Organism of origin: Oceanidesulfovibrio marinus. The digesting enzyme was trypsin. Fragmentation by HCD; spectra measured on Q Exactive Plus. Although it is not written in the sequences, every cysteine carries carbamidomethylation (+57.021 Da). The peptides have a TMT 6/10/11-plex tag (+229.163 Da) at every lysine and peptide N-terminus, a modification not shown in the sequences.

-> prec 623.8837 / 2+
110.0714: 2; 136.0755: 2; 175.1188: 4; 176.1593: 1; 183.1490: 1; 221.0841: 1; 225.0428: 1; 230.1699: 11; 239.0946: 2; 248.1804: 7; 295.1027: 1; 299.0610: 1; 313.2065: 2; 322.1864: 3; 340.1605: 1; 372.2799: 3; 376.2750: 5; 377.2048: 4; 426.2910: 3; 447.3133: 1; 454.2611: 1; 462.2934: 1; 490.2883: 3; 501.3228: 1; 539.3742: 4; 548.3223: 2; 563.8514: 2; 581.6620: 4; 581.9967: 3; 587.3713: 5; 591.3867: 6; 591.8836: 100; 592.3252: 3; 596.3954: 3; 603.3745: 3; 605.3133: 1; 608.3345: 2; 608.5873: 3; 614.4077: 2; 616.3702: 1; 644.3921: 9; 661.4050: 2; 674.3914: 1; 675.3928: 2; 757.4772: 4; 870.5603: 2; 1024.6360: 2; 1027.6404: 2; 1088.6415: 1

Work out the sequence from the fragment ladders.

The precursor, m/z 623.8837 with charge state 2+, has neutral mass 1245.753 Da.

y series from the C-terminal end, starting value H2O + H+ (19.018):
y1 376.2750: +357.2572 = K(+229.16)
y? 587.3713: +211.0963 = a gap (could be N + P, in either order)
y? 644.3921: +57.0208 = G
y? 757.4772: +113.0851 = L/I
y? 870.5603: +113.0831 = L/I
From the end of the y ladder to the whole peptide (MH+): 376.20 = M(+15.99) with the terminal +229.16

b ladder, starting at 1.007 for a proton, read from the N-terminus:
b1 377.2048: +376.1975 = M(+15.99) with the terminal +229.16
b2 490.2883: +113.0835 = L/I
b3 603.3745: +113.0862 = L/I

What the steps support is M[+15.9949]LLG(211.0963 Da)K; they leave the rest open. Any L could be I.

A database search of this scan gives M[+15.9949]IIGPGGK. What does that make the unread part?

211.0963 Da is PGG, whose residues add up to 211.096.
Calculated mass 1245.752 Da; observed 1245.753 Da.

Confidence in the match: 0.99
Fragment assignments:
591.88	p-64^2
230.17	whole tag
644.39	y5
376.28	y1
587.37	y4
757.48	y6
377.20	b1
539.37	b3-64
426.29	b2-64
596.40	b4-64
603.37	b3
490.29	b2
870.56	y7
462.29	a2